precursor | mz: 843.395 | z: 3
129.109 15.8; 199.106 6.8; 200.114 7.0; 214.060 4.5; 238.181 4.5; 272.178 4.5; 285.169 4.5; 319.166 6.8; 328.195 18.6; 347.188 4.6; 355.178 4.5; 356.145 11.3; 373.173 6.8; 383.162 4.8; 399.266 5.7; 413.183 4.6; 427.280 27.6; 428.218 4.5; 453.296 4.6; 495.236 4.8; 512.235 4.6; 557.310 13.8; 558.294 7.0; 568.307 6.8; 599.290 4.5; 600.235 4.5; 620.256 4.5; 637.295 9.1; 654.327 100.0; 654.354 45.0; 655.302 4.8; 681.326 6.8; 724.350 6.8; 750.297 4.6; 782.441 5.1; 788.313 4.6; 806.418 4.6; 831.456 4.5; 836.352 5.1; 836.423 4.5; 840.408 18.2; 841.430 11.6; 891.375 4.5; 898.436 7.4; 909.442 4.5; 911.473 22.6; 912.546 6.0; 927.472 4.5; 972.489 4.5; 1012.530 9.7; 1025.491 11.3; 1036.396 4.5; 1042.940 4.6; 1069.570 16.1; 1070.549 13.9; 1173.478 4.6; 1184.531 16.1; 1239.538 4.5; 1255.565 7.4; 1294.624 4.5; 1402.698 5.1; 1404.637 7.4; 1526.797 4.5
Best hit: AQKVPEEGWTM(ox)ADGTAWPGNNPR (0.90)
Modifications: oxidation on M11
Molecular formula: C109H162N32O36S
Matched intensity: 47%
Precursor neutral mass: 2527.163 Da
Ion assignments:
129.109 15.8 "?"; 199.106 6.8 "?"; 200.114 7.0 "?"; 214.060 4.5 "?"; 238.181 4.5 "?"; 272.178 4.5 "y2"; 285.169 4.5 "?"; 319.166 6.8 "y6-NH3^2+"; 328.195 18.6 "b3"; 347.188 4.6 "?"; 355.178 4.5 "int. AWP"; 356.145 11.3 "int. PEE"; 373.173 6.8 "?"; 383.162 4.8 "int. PGNN"; 399.266 5.7 "a4"; 413.183 4.6 "?"; 427.280 27.6 "b4"; 428.218 4.5 "?"; 453.296 4.6 "?"; 495.236 4.8 "?"; 512.235 4.6 "?"; 557.310 13.8 "?"; 558.294 7.0 "?"; 568.307 6.8 "?"; 599.290 4.5 "?"; 600.235 4.5 "?"; 620.256 4.5 "?"; 637.295 9.1 "b11^2+"; 654.327 100.0 "y6"; 654.354 45.0 "?"; 655.302 4.8 "?"; 681.326 6.8 "?"; 724.350 6.8 "?"; 750.297 4.6 "?"; 782.441 5.1 "?"; 788.313 4.6 "?"; 806.418 4.6 "?"; 831.456 4.5 "?"; 836.352 5.1 "b16-NH3^2+"; 836.423 4.5 "?"; 840.408 18.2 "y7"; 841.430 11.6 "?"; 891.375 4.5 "?"; 898.436 7.4 "?"; 909.442 4.5 "?"; 911.473 22.6 "y8"; 912.546 6.0 "?"; 927.472 4.5 "?"; 972.489 4.5 "?"; 1012.530 9.7 "y9"; 1025.491 11.3 "b9"; 1036.396 4.5 "?"; 1042.940 4.6 "y19-NH3^2+"; 1069.570 16.1 "?"; 1070.549 13.9 "?"; 1173.478 4.6 "?"; 1184.531 16.1 "y11"; 1239.538 4.5 "?"; 1255.565 7.4 "y12"; 1294.624 4.5 "?"; 1402.698 5.1 "?"; 1404.637 7.4 "?"; 1526.797 4.5 "?"

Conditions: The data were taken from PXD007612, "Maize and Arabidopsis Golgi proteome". Species listed for the study: Arabidopsis thaliana and Zea mays. Protease used: trypsin. Measurements were performed with TripleTOF 5600 as the instrument.